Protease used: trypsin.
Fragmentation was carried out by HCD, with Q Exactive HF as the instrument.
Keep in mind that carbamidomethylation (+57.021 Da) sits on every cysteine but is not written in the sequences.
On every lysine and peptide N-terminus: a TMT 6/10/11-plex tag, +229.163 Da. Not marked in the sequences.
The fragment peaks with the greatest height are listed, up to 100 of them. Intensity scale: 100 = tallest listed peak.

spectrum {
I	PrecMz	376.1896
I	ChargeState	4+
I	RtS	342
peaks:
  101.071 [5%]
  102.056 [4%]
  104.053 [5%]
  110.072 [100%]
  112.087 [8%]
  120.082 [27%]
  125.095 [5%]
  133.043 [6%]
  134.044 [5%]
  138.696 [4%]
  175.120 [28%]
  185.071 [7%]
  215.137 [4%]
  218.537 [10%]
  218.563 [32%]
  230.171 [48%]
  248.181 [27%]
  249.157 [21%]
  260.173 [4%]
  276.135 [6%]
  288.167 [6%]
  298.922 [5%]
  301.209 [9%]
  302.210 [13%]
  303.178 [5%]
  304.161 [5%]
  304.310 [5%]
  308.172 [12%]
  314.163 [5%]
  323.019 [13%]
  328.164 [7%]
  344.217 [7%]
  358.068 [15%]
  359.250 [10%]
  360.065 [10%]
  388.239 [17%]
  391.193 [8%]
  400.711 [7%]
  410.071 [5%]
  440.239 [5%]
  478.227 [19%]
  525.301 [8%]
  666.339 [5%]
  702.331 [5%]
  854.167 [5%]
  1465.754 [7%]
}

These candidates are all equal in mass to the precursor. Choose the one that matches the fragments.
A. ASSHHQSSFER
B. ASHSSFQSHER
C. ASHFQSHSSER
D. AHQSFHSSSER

ASHFQSHSSER, candidate C.

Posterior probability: 99%
Matched peaks: y1 at 175.120 | y2 at 304.161 | y3 at 391.193 | y4 at 478.227 | b1 at 301.209 | b2 at 388.239 | b3 at 525.301 | b5(2+) at 400.711 | immonium Q at 101.071 | immonium E at 102.056 | immonium H at 110.072 | immonium R-NH3 at 112.087 | immonium F at 120.082 | tag ion at 230.171